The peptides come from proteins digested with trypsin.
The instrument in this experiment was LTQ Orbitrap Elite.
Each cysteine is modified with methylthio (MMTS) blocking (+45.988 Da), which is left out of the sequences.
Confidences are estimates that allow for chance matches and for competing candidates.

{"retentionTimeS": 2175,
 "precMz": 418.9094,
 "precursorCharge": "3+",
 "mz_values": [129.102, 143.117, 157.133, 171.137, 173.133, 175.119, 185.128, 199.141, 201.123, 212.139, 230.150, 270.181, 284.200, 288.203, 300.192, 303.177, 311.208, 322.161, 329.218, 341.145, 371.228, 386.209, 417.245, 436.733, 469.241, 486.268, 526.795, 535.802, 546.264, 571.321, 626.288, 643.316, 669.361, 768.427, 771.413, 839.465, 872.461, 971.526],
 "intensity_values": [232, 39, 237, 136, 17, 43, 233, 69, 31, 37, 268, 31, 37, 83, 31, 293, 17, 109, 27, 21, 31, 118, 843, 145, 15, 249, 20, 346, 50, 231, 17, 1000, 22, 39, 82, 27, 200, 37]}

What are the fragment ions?
643.32 [y6] | 535.80 [y10^2+] | 303.18 [y2] | 230.15 [internal-TK] | 486.27 [y9^2+] | 157.13 [a2] | 185.13 [b2] | 571.32 [y11^2+] | 872.46 [y8] | 436.73 [y8^2+] | 386.21 [y7^2+] | 322.16 [y6^2+] | 771.41 [y7] | 546.26 [y5] | 175.12 [y1] | 212.14 [internal-TK-H2O] | 284.20 [b3] | 971.53 [y9] | 371.23 [internal-AVVT] | 270.18 [internal-AVV] | 201.12 [internal-VT] | 300.19 [internal-VVT] | 329.22 [internal-VTK] | 341.15 [internal-PGAD] | 526.80 [y10-H2O^2+] | 626.29 [y6-NH3] | 311.21 [internal-VTK-H2O]

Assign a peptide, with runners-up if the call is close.
#1 LAVVTKPGADQR - almost certain, 99%

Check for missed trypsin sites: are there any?
None were missed.

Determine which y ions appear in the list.
y1, y2, y5, y6, y7, y8, y9, y10 and y11.

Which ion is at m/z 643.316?
Assignment for m/z 643.316: y6, i.e. the last 6 residues (PGADQR), charge 1+.

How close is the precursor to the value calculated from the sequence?
The theoretical value, m/z 418.9103, yields a relative error of -2.2 ppm.